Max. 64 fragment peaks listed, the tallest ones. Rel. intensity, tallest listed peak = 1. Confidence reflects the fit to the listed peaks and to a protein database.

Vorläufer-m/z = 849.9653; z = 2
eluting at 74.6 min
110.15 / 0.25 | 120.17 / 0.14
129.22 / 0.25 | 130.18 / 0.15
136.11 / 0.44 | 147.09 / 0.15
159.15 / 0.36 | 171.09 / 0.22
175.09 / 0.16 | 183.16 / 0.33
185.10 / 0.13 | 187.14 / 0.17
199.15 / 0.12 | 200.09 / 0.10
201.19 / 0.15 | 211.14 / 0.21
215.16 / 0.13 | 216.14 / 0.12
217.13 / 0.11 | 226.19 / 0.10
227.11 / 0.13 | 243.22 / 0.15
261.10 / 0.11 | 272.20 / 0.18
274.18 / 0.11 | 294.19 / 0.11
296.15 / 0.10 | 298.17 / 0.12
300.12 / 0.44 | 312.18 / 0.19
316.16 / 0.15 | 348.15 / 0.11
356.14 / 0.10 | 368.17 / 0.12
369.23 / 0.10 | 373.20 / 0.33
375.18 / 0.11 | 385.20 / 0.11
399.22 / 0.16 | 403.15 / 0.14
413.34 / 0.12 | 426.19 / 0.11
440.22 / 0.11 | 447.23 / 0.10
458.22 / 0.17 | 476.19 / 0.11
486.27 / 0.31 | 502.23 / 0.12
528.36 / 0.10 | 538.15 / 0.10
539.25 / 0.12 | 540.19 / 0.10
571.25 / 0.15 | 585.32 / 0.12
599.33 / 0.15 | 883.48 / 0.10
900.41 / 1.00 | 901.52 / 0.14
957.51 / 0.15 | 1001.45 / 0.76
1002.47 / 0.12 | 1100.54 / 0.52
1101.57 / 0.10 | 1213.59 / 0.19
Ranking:
- IGEWLVTPSVNQISR (0.99)
Mods: none | Calculated monoisotopic mass: 1697.9101 Da | Precursor error: +3.5 ppm | Explained intensity: 42%
Annotation:
110.15 / 0.25 none | 120.17 / 0.14 none
129.22 / 0.25 none | 130.18 / 0.15 none
136.11 / 0.44 none | 147.09 / 0.15 none
159.15 / 0.36 immonium W | 171.09 / 0.22 b2
175.09 / 0.16 y1 | 183.16 / 0.33 none
185.10 / 0.13 none | 187.14 / 0.17 none
199.15 / 0.12 none | 200.09 / 0.10 none
201.19 / 0.15 none | 211.14 / 0.21 none
215.16 / 0.13 none | 216.14 / 0.12 none
217.13 / 0.11 none | 226.19 / 0.10 none
227.11 / 0.13 none | 243.22 / 0.15 none
261.10 / 0.11 none | 272.20 / 0.18 a3
274.18 / 0.11 none | 294.19 / 0.11 none
296.15 / 0.10 none | 298.17 / 0.12 none
300.12 / 0.44 b3 | 312.18 / 0.19 none
316.16 / 0.15 none | 348.15 / 0.11 none
356.14 / 0.10 none | 368.17 / 0.12 none
369.23 / 0.10 none | 373.20 / 0.33 none
375.18 / 0.11 y3 | 385.20 / 0.11 none
399.22 / 0.16 none | 403.15 / 0.14 none
413.34 / 0.12 none | 426.19 / 0.11 none
440.22 / 0.11 none | 447.23 / 0.10 none
458.22 / 0.17 a4 | 476.19 / 0.11 none
486.27 / 0.31 b4 | 502.23 / 0.12 none
528.36 / 0.10 none | 538.15 / 0.10 none
539.25 / 0.12 none | 540.19 / 0.10 none
571.25 / 0.15 a5 | 585.32 / 0.12 none
599.33 / 0.15 b5 | 883.48 / 0.10 none
900.41 / 1.00 y8 | 901.52 / 0.14 y8 13C
957.51 / 0.15 none | 1001.45 / 0.76 y9
1002.47 / 0.12 y9 13C | 1100.54 / 0.52 y10
1101.57 / 0.10 y10 13C | 1213.59 / 0.19 y11

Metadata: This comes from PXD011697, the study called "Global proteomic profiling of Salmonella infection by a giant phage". The sample material stems from Salmonella phage SPN3US. The sample: material: cells; medium: M9CA medium with glucose. The proteins underwent trypsin digestion. Measured on Orbitrap Fusion Lumos. Fragments were measured at unit resolution, so match them within 0.5 m/z.